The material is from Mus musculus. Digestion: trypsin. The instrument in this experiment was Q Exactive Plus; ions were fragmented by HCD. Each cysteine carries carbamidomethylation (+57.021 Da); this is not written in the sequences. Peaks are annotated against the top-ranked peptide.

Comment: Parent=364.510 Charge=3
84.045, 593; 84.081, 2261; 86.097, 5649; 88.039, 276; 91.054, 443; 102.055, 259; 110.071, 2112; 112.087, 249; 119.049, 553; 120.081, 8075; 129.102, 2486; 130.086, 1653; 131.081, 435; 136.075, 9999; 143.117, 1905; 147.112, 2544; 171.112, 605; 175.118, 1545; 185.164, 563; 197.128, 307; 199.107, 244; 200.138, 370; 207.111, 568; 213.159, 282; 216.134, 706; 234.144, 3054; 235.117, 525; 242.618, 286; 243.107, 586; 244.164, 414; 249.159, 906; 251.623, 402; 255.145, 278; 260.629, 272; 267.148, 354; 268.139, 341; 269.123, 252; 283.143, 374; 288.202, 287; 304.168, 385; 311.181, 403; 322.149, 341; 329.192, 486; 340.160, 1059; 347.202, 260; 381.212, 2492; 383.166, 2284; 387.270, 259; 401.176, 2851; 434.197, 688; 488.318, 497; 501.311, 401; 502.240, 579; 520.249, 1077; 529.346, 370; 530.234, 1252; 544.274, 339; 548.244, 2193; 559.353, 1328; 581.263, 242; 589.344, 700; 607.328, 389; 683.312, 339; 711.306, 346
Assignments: 147.112 (y1), 234.144 (y2), 381.212 (y3), 544.274 (y4), 401.176 (b3), 548.244 (b4), 711.306 (b5), 129.102 (y1-H2O), 130.086 (y1-NH3), 216.134 (y2-H2O), 268.139 (b2-H2O), 269.123 (b2-NH3), 383.166 (b3-H2O), 530.234 (b4-H2O), 102.055 (a1), 520.249 (a4), 683.312 (a5), 84.045 (imm. E-H2O), 84.081 (imm. K-NH3), 88.039 (imm. D), 112.087 (imm. R-NH3), 120.081 (imm. F), 136.075 (imm. Y)
Possible peptides:
  ERDFYFSK	very high, 99%
Molecular formula: C51H70N12O15
Monoisotopic mass: 1090.5084 Da
Backbone bonds with an ion: 5 of 7
Observed mass: 1090.508 Da
Order not fixed by the main ion series: E1-D3